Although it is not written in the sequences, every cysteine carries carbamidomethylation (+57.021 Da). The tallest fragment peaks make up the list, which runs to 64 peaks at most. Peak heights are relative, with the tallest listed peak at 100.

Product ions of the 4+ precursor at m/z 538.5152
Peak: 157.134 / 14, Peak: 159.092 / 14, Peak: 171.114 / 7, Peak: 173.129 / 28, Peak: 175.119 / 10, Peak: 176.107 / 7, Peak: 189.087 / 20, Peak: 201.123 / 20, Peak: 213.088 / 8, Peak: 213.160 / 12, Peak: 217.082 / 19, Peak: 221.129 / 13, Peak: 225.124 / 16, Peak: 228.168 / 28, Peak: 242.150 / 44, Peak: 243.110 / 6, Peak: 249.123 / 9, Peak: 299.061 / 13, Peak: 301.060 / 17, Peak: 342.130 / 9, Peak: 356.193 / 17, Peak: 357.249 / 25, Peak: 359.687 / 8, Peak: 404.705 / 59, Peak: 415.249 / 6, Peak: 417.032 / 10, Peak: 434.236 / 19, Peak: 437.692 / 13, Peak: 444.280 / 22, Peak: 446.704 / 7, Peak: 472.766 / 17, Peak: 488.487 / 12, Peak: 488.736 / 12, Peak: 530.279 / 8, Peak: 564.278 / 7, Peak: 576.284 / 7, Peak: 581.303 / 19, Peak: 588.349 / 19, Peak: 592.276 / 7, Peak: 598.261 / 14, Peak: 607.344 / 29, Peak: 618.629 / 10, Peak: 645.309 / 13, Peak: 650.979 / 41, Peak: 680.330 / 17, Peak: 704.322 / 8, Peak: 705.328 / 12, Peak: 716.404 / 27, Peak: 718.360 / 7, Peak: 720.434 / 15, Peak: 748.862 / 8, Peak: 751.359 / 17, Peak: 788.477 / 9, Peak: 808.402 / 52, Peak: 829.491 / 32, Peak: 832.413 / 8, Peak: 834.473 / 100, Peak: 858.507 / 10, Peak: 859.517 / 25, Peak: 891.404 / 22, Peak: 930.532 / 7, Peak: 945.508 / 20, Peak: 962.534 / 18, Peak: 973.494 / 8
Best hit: VTPDELHHYVQNHFTSAR (99%)
PTMs: none | Elemental formula: C95H139N29O29 | Precursor error: +1.1 ppm | Backbone bonds with an ion: 10 of 17 | Measured neutral mass: 2150.032 Da
Peak annotations: 175.119: y1, 434.236: y4, 581.303: y5, 718.360: y6, 359.687: y6²⁺, 832.413: y7, 530.279: y9²⁺, 680.330: y11²⁺, 748.862: y12²⁺, 618.629: y15³⁺, 650.979: y16³⁺, 488.487: y16⁴⁺, 201.123: b2, 564.278: y5-NH3, 173.129: a2, 488.736: y16⁴⁺ isotope
Looks chimeric with: IQNIYSPLK, 2+, precursor 538.31. Ions: 242.150: b2, 356.193: b3, 357.249: y3, 444.280: y4, 607.344: y5, 720.434: y6, 834.473: y7, 962.534: y8

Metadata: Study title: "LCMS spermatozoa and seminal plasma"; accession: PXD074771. Source species: Equus caballus. The peptides result from digestion with trypsin. Measured on Q Exactive HF (HCD).